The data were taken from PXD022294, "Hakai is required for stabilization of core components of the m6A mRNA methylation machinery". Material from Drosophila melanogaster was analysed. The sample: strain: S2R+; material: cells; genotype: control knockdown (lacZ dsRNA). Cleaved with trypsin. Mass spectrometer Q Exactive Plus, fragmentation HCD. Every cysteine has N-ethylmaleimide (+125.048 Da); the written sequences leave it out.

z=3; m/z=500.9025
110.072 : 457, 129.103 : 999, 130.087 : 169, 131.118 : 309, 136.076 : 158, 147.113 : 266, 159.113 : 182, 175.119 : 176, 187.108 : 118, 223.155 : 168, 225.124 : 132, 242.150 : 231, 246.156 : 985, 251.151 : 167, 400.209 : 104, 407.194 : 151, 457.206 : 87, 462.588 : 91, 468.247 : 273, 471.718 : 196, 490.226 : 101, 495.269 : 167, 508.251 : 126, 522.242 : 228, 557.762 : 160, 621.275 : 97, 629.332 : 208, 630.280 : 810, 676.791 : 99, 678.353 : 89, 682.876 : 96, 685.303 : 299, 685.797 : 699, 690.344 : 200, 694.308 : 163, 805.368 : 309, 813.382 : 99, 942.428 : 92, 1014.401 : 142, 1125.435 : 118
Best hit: IQSETHDSIEDAR, 99%
PTMs: none
Molecular formula: C60H97N19O26
Theoretical neutral mass: 1499.6852 Da
Explained intensity: 53%
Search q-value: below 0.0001
Protein: PAN2-PAN3 deadenylation complex catalytic subunit PAN2 (PAN2, A1Z7K9)
Protein positions: 1190-1202
Taxon: Drosophila melanogaster
Order not shown by the fragments: S3-E4, S8-I9, E10-D11
Assigned peaks:
110.072 : 457 <Imm-H>, 129.103 : 999 <unknown>, 130.087 : 169 <unknown>, 131.118 : 309 <unknown>, 136.076 : 158 <unknown>, 147.113 : 266 <unknown>, 159.113 : 182 <unknown>, 175.119 : 176 <y(1)>, 187.108 : 118 <unknown>, 223.155 : 168 <unknown>, 225.124 : 132 <b(2)-NH3>, 242.150 : 231 <b(2)>, 246.156 : 985 <y(2)>, 251.151 : 167 <unknown>, 400.209 : 104 <unknown>, 407.194 : 151 <unknown>, 457.206 : 87 <unknown>, 462.588 : 91 <unknown>, 468.247 : 273 <unknown>, 471.718 : 196 <y(8)++>, 490.226 : 101 <y(4)>, 495.269 : 167 <unknown>, 508.251 : 126 <unknown>, 522.242 : 228 <y(9)++>, 557.762 : 160 <unknown>, 621.275 : 97 <y(11)-H2O++>, 629.332 : 208 <unknown>, 630.280 : 810 <y(11)++>, 676.791 : 99 <unknown>, 678.353 : 89 <unknown>, 682.876 : 96 <unknown>, 685.303 : 299 <y(12)-H2O++>, 685.797 : 699 <y(12)-NH3++>, 690.344 : 200 <y(6)>, 694.308 : 163 <y(12)++>, 805.368 : 309 <y(7)>, 813.382 : 99 <unknown>, 942.428 : 92 <y(8)>, 1014.401 : 142 <unknown>, 1125.435 : 118 <unknown>